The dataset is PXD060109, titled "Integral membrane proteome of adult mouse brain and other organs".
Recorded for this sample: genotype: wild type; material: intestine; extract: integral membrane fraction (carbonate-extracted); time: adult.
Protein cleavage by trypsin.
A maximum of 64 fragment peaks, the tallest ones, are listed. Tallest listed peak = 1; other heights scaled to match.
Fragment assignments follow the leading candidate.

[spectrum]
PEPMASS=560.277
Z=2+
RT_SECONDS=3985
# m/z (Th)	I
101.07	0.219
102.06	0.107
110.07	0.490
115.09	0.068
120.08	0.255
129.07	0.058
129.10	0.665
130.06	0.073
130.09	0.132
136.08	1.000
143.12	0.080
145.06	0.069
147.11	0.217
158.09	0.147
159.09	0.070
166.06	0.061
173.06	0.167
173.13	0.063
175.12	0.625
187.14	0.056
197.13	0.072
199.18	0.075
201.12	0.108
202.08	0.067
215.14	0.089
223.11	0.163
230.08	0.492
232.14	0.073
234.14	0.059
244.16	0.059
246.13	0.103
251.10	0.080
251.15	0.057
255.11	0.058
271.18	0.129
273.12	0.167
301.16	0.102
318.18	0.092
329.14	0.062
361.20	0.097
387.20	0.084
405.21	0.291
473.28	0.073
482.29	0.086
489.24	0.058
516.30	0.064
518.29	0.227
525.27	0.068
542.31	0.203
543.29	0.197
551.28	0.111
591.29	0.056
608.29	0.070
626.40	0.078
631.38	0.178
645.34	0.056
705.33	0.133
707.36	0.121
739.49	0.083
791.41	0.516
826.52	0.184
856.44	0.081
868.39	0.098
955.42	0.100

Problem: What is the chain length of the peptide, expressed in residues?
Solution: It contains 11 residues.

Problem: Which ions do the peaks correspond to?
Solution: {"y1": 147.11, "y3": 318.18, "y4": 405.21, "y5": 518.29, "y6": 631.38, "y7": 791.41, "b2": 173.06, "b3": 230.08, "b4": 329.14, "y1-H2O": 129.10, "y1-NH3": 130.09, "y4-H2O": 387.20, "a2": 145.06, "a3": 202.08}

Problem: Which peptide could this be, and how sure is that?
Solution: DGGVC(+57.02)LLSGNK
Assignment confidence: very high

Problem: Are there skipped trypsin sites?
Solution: No missed cleavages.